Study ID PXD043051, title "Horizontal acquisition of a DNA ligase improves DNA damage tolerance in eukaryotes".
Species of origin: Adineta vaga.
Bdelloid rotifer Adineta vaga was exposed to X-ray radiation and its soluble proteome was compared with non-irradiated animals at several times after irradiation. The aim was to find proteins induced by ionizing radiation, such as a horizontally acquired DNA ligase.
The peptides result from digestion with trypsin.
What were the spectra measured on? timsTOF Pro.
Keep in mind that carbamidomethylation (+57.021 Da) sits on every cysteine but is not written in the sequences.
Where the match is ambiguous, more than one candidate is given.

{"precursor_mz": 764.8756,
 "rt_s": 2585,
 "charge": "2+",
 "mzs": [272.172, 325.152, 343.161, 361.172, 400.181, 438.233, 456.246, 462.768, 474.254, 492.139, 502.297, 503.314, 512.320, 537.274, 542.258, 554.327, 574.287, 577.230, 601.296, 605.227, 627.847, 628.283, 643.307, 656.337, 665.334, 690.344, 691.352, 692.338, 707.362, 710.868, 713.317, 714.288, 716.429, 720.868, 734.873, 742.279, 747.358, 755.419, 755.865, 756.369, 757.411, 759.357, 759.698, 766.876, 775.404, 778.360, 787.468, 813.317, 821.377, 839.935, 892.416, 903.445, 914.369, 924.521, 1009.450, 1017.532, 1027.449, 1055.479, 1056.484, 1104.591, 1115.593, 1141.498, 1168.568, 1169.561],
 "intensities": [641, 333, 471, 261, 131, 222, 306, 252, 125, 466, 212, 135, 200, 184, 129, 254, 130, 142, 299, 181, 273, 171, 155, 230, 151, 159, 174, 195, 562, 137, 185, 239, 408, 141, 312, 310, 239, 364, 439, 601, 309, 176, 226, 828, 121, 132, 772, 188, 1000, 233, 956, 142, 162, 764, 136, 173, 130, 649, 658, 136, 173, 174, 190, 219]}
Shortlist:
#1 DCTDLHATLNQLK | 0.99
Elemental formula: C63H105N19O23S | Monoisotopic mass: 1527.7351 Da | Mass error: +1.0 ppm
Annotation: y8++ = 462.77 | b4 = 492.14 | y4 = 502.30 | a5 = 577.23 | b5 = 605.23 | y12++ = 707.36 | a6 = 714.29 | y6 = 716.43 | b6 = 742.28 | precursor-H2O++ = 755.87 | precursor-NH3++ = 756.37 | y7 = 787.47 | b7 = 813.32 | b8 = 914.37 | y8 = 924.52 | b9-H2O = 1009.45 | b9 = 1027.45 | b10 = 1141.50